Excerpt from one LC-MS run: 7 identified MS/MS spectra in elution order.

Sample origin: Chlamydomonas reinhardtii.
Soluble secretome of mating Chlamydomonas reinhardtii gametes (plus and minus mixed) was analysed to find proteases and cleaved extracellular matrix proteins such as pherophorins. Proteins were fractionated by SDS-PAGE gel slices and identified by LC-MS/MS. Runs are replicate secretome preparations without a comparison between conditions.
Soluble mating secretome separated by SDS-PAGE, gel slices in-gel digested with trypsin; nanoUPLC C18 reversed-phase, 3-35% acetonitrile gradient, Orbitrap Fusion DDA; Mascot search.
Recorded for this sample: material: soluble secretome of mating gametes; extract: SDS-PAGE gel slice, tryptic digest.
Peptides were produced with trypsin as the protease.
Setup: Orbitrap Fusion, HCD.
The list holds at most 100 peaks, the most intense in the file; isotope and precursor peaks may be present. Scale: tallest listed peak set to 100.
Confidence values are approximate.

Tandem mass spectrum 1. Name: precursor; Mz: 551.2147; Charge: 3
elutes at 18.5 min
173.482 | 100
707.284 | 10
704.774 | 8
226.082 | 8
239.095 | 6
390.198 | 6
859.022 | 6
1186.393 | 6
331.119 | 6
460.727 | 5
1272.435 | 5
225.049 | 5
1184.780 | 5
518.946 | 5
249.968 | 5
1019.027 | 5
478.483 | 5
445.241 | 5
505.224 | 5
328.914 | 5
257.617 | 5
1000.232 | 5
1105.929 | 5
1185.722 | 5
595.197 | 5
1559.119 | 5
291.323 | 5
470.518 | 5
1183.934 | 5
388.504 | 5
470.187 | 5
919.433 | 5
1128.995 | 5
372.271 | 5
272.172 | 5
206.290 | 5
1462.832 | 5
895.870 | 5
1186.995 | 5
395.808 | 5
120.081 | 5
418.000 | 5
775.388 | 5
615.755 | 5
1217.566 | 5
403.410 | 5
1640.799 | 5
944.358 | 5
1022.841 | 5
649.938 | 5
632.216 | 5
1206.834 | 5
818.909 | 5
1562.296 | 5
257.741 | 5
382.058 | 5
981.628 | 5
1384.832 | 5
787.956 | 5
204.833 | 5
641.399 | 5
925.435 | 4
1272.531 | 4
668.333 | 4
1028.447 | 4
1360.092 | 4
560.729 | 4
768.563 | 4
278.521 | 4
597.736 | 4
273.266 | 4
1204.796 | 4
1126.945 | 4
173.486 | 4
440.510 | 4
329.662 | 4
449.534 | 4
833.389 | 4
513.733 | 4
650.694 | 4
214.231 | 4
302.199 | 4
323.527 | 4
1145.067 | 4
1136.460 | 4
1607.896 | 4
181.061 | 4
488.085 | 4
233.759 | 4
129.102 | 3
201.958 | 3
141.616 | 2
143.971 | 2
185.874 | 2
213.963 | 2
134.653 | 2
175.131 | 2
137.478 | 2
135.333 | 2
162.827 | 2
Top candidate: ENC[Carbamidomethyl]QHFEDSDENK, probability 90%
Explained intensity: 11% | Cleavages seen: 5 of 12 | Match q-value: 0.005 | Protein match: ADP-ribosylation factor-like protein 2-binding protein (CHLRE_19g751247v5, A0A2K3CNH1) | Precursor neutral mass: 1650.622 Da
Fragment assignments: 390.198 y(3), 505.224 y(4), 707.284 y(6), 560.729 y(9)++, 704.774 y(11)++, 470.187 y(11)+++, 129.102 y(1)-H2O, 615.755 y(10)-H2O++, 226.082 b(2)-H2O, 120.081 Imm-F, 470.518 y(11)+++ isotope

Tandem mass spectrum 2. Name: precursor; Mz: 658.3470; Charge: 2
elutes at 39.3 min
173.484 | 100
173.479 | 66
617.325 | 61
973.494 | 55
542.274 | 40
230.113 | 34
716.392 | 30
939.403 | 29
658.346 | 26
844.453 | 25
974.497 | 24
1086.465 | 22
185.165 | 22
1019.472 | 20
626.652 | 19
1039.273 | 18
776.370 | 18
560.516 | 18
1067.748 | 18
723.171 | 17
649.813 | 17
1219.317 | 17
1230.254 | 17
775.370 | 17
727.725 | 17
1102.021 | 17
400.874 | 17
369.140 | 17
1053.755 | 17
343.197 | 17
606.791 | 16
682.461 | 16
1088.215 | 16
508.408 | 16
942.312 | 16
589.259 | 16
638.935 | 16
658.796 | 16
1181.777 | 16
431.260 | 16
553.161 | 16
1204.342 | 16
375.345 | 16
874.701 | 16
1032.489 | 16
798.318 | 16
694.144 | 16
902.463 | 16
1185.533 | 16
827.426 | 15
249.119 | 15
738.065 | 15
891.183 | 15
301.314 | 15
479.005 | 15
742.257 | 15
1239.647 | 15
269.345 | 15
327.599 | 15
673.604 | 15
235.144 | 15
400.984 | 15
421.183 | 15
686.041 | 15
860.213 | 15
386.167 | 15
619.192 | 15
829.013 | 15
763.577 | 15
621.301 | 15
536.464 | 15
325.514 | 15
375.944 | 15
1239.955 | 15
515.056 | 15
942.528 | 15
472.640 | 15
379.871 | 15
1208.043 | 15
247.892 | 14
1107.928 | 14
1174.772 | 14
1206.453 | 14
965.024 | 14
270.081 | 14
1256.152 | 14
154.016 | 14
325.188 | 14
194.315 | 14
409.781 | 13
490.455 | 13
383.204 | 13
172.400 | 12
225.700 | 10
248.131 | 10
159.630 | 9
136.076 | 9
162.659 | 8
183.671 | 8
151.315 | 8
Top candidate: ITQEQVDAANVK, probability 90%
Explained intensity: 18% | Cleavages seen: 5 of 11 | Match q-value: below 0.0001 | Protein match: Amidase domain-containing protein (CHLRE_11g467630v5, A0A2K3D7H8) | Precursor neutral mass: 1314.679 Da
Fragment assignments: 431.260 y(4), 617.325 y(6), 716.392 y(7), 844.453 y(8), 973.494 y(9), 343.197 b(3), 827.426 y(8)-NH3, 542.274 y(10)-H2O++, 325.188 b(3)-H2O, 658.346 precursor++, 974.497 y(9) isotope

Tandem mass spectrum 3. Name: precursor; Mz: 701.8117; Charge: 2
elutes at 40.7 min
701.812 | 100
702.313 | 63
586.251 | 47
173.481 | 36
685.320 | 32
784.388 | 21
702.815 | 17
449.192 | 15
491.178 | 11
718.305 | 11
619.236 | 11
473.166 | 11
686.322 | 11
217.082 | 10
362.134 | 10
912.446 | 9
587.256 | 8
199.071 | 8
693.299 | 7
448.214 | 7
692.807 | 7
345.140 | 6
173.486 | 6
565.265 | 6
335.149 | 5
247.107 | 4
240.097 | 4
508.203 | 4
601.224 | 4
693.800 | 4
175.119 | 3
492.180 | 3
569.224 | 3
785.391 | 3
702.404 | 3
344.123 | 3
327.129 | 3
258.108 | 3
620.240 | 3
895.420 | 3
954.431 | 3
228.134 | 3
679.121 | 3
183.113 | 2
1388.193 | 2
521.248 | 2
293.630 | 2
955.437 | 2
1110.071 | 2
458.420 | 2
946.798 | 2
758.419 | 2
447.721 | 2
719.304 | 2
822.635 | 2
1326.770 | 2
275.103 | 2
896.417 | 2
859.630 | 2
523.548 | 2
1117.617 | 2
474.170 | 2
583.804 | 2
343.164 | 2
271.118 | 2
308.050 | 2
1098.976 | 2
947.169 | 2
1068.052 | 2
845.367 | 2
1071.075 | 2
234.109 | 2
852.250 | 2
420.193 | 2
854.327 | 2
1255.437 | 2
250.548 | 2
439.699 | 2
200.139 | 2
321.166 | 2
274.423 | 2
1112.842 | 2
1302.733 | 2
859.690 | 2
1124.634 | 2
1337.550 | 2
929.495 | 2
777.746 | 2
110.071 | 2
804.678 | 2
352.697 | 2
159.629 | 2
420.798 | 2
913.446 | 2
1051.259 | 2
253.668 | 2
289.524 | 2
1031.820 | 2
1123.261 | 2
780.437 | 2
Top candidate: [Gln->pyro-Glu]-QYSEQVVHNC[Carbamidomethyl]R, probability 99%
Explained intensity: 77% | Cleavages seen: 9 of 10 | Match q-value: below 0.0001 | Protein match: Serine hydroxymethyltransferase (CHLRE_06g293950v5, A0A2K3DQH9) | Precursor neutral mass: 1401.609 Da
Fragment assignments: 175.119 y(1), 335.149 y(2), 449.192 y(3), 586.251 y(4), 685.320 y(5), 343.164 y(5)++, 784.388 y(6), 912.446 y(7), 521.248 y(8)++, 275.103 b(2), 362.134 b(3), 491.178 b(4), 619.236 b(5), 718.305 b(6), 954.431 b(8), 569.224 y(4)-NH3, 895.420 y(7)-NH3, 448.214 y(7)-NH3++, 344.123 b(3)-H2O, 473.166 b(4)-H2O, 601.224 b(5)-H2O, 247.107 a(2), 692.807 precursor-H2O++, 693.299 precursor-NH3++, 701.812 precursor++, 199.071 internal SE-H2O, 200.139 internal QV-CO, 217.082 internal SE, 228.134 internal QV, 240.097 internal EQ-H2O, 258.108 internal EQ, 327.129 internal SEQ-H2O, 345.140 internal SEQ, 508.203 internal YSEQ, 110.071 Imm-H, 474.170 b(4)-H2O isotope, 492.180 b(4) isotope, 587.256 y(4) isotope, 620.240 b(5) isotope, 686.322 y(5) isotope, 693.800 precursor-NH3++ isotope, 702.313 precursor++ isotope, 702.815 precursor++ 2nd isotope, 719.304 b(6) isotope, 785.391 y(6) isotope, 896.417 y(7)-NH3 isotope, 913.446 y(7) isotope, 955.437 b(8) isotope

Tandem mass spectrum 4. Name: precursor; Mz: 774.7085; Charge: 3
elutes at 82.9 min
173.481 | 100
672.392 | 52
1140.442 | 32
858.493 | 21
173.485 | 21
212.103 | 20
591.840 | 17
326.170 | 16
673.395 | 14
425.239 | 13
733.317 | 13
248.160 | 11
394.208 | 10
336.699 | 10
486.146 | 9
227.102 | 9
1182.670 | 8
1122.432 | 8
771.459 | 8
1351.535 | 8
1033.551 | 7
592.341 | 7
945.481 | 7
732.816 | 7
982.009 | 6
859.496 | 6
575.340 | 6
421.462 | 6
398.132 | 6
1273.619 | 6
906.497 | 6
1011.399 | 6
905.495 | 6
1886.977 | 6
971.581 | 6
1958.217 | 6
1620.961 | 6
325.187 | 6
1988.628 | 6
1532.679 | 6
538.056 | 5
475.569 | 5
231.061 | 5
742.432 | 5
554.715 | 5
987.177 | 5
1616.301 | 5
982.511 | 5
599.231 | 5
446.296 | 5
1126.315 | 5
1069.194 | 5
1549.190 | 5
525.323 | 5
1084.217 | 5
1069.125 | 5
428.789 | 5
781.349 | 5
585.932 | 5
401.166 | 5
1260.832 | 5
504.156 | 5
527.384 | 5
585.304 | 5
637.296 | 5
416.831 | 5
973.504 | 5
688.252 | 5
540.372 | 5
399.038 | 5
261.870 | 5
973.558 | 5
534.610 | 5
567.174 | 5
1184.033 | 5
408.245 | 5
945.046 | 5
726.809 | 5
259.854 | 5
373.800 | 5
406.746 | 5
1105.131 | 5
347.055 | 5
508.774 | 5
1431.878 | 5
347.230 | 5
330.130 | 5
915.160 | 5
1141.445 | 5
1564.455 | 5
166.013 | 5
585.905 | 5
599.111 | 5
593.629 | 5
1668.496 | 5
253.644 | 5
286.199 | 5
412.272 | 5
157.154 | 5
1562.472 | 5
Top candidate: [Acetyl]-SDDGSIEHQEPNLSVPEVVTK, probability 99%
Explained intensity: 38% | Cleavages seen: 12 of 20 | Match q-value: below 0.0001 | Protein match: Peptidase M24 domain-containing protein (CHLRE_13g604650v5, A8JAW4) | Precursor neutral mass: 2321.104 Da
Fragment assignments: 248.160 y(2), 347.230 y(3), 446.296 y(4), 575.340 y(5), 672.392 y(6), 336.699 y(6)++, 771.459 y(7), 858.493 y(8), 971.581 y(9), 1182.670 y(11), 591.840 y(11)++, 982.009 y(18)++, 504.156 b(5), 1011.399 b(9), 1140.442 b(10), 1351.535 b(12), 732.816 b(13)++, 973.504 y(18)-NH3++, 486.146 b(5)-H2O, 599.231 b(6)-H2O, 1122.432 b(10)-H2O, 325.187 internal PNL, 326.170 internal VPE, 425.239 internal VPEV, 592.341 y(11)++ isotope, 673.395 y(6) isotope, 859.496 y(8) isotope, 982.511 y(18)++ isotope, 1141.445 b(10) isotope

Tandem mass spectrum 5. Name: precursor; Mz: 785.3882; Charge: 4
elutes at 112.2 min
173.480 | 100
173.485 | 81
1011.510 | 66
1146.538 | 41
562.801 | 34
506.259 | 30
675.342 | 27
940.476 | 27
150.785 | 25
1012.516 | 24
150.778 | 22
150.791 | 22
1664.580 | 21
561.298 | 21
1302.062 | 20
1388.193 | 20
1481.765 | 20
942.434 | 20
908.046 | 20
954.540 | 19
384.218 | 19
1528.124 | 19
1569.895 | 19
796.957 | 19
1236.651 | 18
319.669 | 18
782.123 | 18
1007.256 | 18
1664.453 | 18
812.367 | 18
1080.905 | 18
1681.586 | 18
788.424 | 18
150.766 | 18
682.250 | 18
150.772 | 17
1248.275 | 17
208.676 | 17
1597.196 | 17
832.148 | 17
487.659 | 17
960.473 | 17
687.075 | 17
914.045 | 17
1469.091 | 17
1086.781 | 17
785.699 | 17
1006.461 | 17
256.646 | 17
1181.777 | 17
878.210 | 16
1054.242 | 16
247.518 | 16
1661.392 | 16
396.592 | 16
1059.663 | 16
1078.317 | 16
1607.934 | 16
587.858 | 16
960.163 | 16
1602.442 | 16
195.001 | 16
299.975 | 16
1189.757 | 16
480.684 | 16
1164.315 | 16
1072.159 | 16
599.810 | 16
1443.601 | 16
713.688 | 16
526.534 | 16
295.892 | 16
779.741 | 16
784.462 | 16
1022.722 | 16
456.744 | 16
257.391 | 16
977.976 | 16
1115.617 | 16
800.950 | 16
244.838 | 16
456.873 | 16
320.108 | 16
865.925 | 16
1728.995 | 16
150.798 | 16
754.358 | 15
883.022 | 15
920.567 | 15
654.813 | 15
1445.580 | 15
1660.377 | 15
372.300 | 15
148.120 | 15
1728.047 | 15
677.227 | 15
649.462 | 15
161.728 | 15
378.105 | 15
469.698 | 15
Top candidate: TSTHSELLAAIAGGAENAANLGEGDLNSELGR, probability 90%
Explained intensity: 15% | Cleavages seen: 8 of 31 | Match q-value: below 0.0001 | Protein match: Serpin domain-containing protein (CHLRE_16g679550v5, A0A2K3CV60) | Precursor neutral mass: 3137.524 Da
Fragment assignments: 561.298 y(5), 675.342 y(6), 788.424 y(7), 960.473 y(9), 1146.538 y(11), 940.476 b(9), 1011.510 b(10), 506.259 b(10)++, 562.801 b(11)++, 1012.516 b(10) isotope

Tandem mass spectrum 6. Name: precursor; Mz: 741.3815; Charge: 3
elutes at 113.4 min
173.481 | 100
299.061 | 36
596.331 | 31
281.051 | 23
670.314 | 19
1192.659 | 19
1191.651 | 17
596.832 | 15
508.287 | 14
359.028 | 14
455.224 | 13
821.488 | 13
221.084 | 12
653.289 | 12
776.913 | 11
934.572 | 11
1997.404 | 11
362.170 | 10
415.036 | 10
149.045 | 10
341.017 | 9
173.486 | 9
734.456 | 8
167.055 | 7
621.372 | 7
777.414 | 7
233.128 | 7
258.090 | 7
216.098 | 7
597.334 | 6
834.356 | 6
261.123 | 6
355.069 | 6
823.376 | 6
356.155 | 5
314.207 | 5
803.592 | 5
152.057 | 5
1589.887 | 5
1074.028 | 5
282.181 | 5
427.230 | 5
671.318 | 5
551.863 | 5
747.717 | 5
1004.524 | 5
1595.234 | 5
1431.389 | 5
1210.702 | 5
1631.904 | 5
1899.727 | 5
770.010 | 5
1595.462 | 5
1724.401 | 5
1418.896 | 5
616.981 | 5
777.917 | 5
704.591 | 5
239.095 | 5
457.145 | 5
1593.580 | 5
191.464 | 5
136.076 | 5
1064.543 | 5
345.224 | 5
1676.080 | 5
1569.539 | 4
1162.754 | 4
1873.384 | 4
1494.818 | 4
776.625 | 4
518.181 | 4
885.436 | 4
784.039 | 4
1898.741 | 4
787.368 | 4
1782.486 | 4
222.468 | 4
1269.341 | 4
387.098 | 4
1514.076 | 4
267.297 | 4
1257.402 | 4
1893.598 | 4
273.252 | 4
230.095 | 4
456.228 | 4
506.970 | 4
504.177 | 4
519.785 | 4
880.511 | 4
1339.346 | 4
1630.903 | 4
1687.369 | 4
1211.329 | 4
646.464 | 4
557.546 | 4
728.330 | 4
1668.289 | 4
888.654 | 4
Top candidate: TNPSGNVPYTPC[Carbamidomethyl]LSLLYGLR, probability 90%
Explained intensity: 32% | Cleavages seen: 9 of 19 | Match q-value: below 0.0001 | Precursor neutral mass: 2221.123 Da
Fragment assignments: 345.224 y(3), 508.287 y(4), 621.372 y(5), 734.456 y(6), 821.488 y(7), 934.572 y(8), 1191.651 y(10), 596.331 y(10)++, 776.913 y(13)++, 216.098 b(2), 670.314 b(7), 653.289 b(7)-NH3, 314.207 internal LSL, 356.155 internal NPSG, 362.170 internal PYT, 455.224 internal PSGNV, 136.076 Imm-Y, 456.228 internal PSGNV isotope, 596.832 y(10)++ isotope, 597.334 y(10)++ 2nd isotope, 671.318 b(7) isotope, 777.414 y(13)++ isotope, 777.917 y(13)++ 2nd isotope, 1192.659 y(10) isotope

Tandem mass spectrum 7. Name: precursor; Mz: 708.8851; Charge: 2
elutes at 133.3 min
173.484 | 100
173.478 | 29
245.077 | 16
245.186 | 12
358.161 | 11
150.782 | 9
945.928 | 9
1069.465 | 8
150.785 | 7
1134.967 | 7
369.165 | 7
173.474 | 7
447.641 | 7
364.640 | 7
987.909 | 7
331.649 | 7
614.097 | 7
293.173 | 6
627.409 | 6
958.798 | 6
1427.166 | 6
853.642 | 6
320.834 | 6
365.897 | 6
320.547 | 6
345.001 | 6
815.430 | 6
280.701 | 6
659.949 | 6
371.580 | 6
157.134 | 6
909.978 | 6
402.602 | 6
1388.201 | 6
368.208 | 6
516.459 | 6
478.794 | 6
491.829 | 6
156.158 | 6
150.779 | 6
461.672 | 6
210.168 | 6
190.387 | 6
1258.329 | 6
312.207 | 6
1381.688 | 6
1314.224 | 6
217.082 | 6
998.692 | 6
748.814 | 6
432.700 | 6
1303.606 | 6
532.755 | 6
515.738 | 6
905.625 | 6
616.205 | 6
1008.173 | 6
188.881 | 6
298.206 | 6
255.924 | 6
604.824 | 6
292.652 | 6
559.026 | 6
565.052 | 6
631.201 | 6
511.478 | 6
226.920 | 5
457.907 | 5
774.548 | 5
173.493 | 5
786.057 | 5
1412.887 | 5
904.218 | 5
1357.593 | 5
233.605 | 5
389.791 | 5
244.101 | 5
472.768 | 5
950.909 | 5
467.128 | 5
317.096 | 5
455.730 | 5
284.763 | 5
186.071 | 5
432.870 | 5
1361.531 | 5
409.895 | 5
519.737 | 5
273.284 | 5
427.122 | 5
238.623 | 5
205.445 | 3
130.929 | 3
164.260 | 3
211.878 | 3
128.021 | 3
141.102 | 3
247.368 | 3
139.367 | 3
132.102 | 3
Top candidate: DELLGDFPTLALL, probability 90%
Explained intensity: 8% | Cleavages seen: 5 of 12 | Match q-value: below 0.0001 | Protein match: Uncharacterized protein (CHLRE_01g004450v5, A0A2K3E4Y0) | Precursor neutral mass: 1415.756 Da
Fragment assignments: 132.102 y(1), 245.186 y(2), 627.409 y(6), 245.077 b(2), 358.161 b(3), 217.082 a(2)